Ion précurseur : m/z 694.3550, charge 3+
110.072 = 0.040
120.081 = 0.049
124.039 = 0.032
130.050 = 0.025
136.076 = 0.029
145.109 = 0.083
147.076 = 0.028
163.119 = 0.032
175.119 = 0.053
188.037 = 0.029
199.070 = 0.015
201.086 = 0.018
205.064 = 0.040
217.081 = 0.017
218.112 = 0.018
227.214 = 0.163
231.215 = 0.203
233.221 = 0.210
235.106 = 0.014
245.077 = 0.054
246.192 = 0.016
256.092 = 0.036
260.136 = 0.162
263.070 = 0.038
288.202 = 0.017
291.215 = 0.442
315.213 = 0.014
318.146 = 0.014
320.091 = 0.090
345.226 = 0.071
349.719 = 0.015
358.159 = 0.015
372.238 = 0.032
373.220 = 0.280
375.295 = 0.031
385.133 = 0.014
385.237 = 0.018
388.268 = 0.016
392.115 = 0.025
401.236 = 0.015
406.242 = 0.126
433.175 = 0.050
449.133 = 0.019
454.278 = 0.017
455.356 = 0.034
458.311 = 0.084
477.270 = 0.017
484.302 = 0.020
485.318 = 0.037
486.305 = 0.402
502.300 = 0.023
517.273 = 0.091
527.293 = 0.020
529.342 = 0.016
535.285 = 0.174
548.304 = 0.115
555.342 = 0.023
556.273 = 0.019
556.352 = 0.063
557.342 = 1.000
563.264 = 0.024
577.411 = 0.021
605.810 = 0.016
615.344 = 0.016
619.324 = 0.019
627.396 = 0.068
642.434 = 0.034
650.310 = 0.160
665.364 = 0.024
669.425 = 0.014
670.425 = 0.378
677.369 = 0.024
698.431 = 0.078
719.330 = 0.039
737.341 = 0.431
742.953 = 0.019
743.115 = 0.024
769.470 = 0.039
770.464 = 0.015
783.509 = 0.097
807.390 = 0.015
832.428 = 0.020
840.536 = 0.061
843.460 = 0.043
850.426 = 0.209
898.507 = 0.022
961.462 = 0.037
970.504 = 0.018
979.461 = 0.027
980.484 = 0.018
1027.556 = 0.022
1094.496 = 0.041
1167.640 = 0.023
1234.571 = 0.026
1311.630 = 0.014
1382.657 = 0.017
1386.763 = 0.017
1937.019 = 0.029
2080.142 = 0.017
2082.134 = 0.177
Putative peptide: [+144.1021]-DIIAILGM[+15.9949]DELSDEDK[+144.1021]
Assignment confidence: 0.99
Mods: an iTRAQ 4-plex tag on the N-terminus, oxidation on M8 and an iTRAQ 4-plex tag on K16
Calculated mass: 2080.0489 Da
Error: -2.8 ppm
Matched intensity: 66%
Bond coverage: 15 of 15
Peak annotations:
291.22,y1
406.24,y2
535.29,y3
650.31,y4
737.34,y5
850.43,y6
979.46,y7
1094.50,y8
260.14,b1
373.22,b2
486.31,b3
557.34,b4
670.43,b5
783.51,b6
840.54,b7
517.27,y3-H2O
719.33,y5-H2O
961.46,y7-H2O
1167.64,b10-CH4SO
345.23,a2
458.31,a3
642.43,a5
205.06,internal GM[+15.9949]
217.08,internal DE-CO
245.08,internal DE
263.07,internal M[+15.9949]D
318.15,internal LGM[+15.9949]
320.09,internal GM[+15.9949]D
358.16,internal DEL
392.12,internal M[+15.9949]DE
433.18,internal LGM[+15.9949]D
449.13,internal GM[+15.9949]DE
145.11,tag ion

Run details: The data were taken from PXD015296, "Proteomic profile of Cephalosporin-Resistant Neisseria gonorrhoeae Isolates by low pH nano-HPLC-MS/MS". Source organism: Neisseria gonorrhoeae. Conditions of this sample: material: cells; medium: GC agar; time: 20 h growth; extract: whole-cell lysate, tryptic peptides; itraq channels: reference strain ATCC 49226 (114) and three cephalosporin-resistant clinical isolates (115, 116, 117). Digest: trypsin. Run on Q Exactive.